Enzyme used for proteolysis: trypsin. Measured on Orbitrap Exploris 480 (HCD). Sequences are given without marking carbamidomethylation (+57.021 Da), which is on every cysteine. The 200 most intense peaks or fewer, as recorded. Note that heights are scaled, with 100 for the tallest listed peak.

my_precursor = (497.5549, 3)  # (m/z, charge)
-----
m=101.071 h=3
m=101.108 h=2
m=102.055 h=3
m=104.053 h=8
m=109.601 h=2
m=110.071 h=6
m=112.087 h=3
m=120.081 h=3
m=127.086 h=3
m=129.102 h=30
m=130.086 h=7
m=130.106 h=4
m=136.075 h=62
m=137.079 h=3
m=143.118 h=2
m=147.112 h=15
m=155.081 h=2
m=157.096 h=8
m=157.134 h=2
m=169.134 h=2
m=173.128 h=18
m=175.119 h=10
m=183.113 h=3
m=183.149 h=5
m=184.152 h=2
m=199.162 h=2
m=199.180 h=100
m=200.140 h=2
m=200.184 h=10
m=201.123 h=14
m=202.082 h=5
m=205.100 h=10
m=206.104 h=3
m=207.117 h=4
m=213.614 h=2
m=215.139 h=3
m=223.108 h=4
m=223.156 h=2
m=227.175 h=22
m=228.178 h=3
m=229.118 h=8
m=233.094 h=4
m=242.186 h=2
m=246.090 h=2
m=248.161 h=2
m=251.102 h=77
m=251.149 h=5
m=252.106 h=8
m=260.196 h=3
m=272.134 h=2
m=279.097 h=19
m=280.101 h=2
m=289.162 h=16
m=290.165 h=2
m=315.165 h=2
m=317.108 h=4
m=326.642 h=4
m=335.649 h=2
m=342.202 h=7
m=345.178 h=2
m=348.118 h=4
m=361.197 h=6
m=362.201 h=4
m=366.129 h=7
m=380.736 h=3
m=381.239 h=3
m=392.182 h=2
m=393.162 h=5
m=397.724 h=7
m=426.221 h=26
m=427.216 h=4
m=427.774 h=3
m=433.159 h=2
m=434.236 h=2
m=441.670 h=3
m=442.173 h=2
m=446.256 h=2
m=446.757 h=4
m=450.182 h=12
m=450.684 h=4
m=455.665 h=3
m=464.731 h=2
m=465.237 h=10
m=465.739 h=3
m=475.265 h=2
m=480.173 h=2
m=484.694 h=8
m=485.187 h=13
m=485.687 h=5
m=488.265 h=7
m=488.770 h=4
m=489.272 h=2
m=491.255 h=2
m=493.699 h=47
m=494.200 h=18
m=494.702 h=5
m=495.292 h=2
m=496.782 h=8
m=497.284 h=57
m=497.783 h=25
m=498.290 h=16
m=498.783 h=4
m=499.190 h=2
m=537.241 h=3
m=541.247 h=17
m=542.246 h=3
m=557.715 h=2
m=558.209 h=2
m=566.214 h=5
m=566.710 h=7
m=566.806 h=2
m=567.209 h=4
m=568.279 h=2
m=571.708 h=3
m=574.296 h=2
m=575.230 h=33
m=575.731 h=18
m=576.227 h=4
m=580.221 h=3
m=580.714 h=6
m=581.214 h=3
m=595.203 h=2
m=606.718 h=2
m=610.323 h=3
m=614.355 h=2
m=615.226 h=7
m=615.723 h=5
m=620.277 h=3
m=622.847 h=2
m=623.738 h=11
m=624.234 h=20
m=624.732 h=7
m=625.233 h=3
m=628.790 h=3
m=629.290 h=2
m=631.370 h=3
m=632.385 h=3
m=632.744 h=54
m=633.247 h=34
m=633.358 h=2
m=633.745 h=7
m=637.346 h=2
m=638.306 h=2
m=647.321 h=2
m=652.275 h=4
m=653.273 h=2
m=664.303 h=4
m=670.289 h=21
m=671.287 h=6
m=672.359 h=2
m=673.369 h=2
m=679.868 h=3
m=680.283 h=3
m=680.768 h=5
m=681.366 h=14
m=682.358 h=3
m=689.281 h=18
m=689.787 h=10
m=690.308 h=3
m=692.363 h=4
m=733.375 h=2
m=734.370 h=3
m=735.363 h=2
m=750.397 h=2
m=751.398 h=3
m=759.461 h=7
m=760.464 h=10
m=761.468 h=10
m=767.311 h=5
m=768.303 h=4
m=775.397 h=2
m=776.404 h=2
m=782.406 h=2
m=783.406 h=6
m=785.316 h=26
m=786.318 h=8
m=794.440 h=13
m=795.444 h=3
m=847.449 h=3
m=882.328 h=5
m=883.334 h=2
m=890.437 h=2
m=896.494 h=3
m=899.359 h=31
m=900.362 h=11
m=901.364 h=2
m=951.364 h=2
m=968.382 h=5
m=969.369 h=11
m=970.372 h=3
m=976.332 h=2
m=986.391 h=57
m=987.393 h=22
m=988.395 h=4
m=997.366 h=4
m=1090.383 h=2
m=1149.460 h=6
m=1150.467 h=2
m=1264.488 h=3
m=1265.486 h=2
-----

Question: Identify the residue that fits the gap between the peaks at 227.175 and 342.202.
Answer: Between the peaks lies a gap of 115.027, matching aspartate (D), for which the residue mass is 115.027.

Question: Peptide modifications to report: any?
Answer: No, none.

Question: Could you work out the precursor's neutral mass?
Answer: First m/z − 1.00728, then × 3: 1489.643 Da.

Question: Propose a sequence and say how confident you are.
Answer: LLDYSNDEDHNR (confidence 99%)

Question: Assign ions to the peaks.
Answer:
175.119: y1
289.162: y2
426.221: y3
213.614: y3²⁺
541.247: y4
670.289: y5
335.649: y5²⁺
785.316: y6
393.162: y6²⁺
899.359: y7
450.182: y7²⁺
986.391: y8
493.699: y8²⁺
1149.460: y9
575.230: y9²⁺
1264.488: y10
632.744: y10²⁺
689.281: y11²⁺
227.175: b2
342.202: b3
272.134: y2-NH3
205.100: y3-NH3²⁺
652.275: y5-H2O
326.642: y5-H2O²⁺
767.311: y6-H2O
882.328: y7-NH3
441.670: y7-NH3²⁺
968.382: y8-H2O
969.369: y8-NH3
484.694: y8-H2O²⁺
485.187: y8-NH3²⁺
623.738: y10-H2O²⁺
624.234: y10-NH3²⁺
680.283: y11-H2O²⁺
680.768: y11-NH3²⁺
199.180: a2
201.123: int. LD-CO
202.082: int. SN
223.108: int. YS-CO
229.118: int. LD
233.094: int. YS-H2O
251.102: int. YS
279.097: int. DY
317.108: int. SND
348.118: int. DYS-H2O
366.129: int. DYS
392.182: int. LDY
480.173: int. DYSN
102.055: imm. E
110.071: imm. H
112.087: imm. R-NH3
136.075: imm. Y
137.079: imm. Y 13C
200.184: a2 13C
228.178: b2 13C
252.106: int. YS 13C
280.101: int. DY 13C
290.165: y2 13C
442.173: y7-NH3²⁺ 13C
450.684: y7²⁺ 13C
485.687: y8-NH3²⁺ 13C
494.200: y8²⁺ 13C
494.702: y8²⁺ 13C2
542.246: y4 13C
575.731: y9²⁺ 13C
576.227: y9²⁺ 13C2
624.732: y10-NH3²⁺ 13C
625.233: y10-NH3²⁺ 13C2
633.247: y10²⁺ 13C
633.745: y10²⁺ 13C2
653.273: y5-H2O 13C
671.287: y5 13C
689.787: y11²⁺ 13C
786.318: y6 13C
883.334: y7-NH3 13C
900.362: y7 13C
901.364: y7 13C2
970.372: y8-NH3 13C
987.393: y8 13C
988.395: y8 13C2
1150.467: y9 13C
1265.486: y10 13C

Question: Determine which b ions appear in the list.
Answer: b2 and b3.

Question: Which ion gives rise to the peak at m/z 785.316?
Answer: The peak at m/z 785.316 is the ion y6, which here means the last 6 residues (DEDHNR), charge 1+.

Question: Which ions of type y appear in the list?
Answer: y1, y2, y3, y4, y5, y6, y7, y8, y9, y10 and y11.